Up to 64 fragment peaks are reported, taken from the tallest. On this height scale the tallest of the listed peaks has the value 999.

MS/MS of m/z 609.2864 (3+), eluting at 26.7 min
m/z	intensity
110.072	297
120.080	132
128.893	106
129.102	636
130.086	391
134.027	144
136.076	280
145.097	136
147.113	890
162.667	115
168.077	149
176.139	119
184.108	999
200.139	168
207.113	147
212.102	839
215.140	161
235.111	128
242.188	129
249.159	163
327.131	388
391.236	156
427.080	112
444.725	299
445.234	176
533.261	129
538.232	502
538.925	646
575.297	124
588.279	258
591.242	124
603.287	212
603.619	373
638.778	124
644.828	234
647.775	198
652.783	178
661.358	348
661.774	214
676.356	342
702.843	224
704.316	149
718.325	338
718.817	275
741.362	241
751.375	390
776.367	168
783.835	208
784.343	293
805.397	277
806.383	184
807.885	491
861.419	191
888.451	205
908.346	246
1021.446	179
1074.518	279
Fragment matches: 147.113 y1 | 391.236 y3 | 751.375 y6 | 888.451 y7 | 444.725 y7^2+ | 1074.518 y9 | 588.279 y10^2+ | 644.828 y11^2+ | 807.885 y14^2+ | 538.925 y14^3+ | 212.102 b2 | 538.232 b5 | 661.774 b12^2+ | 718.325 b13^2+ | 783.835 b14^2+ | 129.102 y1-H2O | 130.086 y1-NH3 | 242.188 y2-H2O | 652.783 b12-H2O^2+ | 184.108 a2 | 603.287 precursor-H2O^3+ | 603.619 precursor-NH3^3+ | 215.140 internal-LT | 327.131 internal-PND | 110.072 immonium H | 784.343 b14^2+ iso1
Candidate: QT[Dehydrated]PNDLTGEHSC[Carbamidomethyl]IMLK
Confidence: 0.85
Modified residues: dehydration on T2 and carbamidomethylation on C12
Matched intensity: 64%
Bonds covered: 10 of 15
From protein: RNA cytidine acetyltransferase (NAT10, Q9H0A0)
Protein's organism: Homo sapiens
Measured neutral mass: 1824.837 Da

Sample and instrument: Origin (species): Homo sapiens. Proteolytic enzyme: trypsin. The fragmentation method was HCD, and the measurements were made on Q Exactive Plus.